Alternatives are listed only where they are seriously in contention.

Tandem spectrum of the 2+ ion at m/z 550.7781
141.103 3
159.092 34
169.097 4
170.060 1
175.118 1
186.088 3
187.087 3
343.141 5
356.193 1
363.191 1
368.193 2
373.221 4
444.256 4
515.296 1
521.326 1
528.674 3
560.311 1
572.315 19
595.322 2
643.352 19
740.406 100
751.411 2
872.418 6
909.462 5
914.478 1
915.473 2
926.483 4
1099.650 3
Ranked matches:
* SSWPAGAAPTR | very high
Modified residues: none
Monoisotopic mass: 1099.5411 Da
Intensity explained: 87%
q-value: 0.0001
Taxon: Trichoplusia ni
Neutral mass: 1099.542 Da
Marked peaks:
175.12: y1
373.22: y3
444.26: y4
515.30: y5
572.32: y6
643.35: y7
740.41: y8
926.48: y9
356.19: y3-NH3
909.46: y9-NH3
343.14: b3-H2O
141.10: internal PA-CO
169.10: internal PA
368.19: internal PAGAA
159.09: Imm-W

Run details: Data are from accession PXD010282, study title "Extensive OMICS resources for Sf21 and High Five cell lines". Organisms in this study: Spodoptera frugiperda and Trichoplusia ni. Conditions of this sample: strain: High Five; material: cells; extract: tryptic peptides, high pH reversed-phase prefractionated; method: MaxQuant Andromeda peak list, HCD FTMS. The proteins were cleaved with trypsin. Fragments with a clear isotope pattern were recalculated as singly charged ions.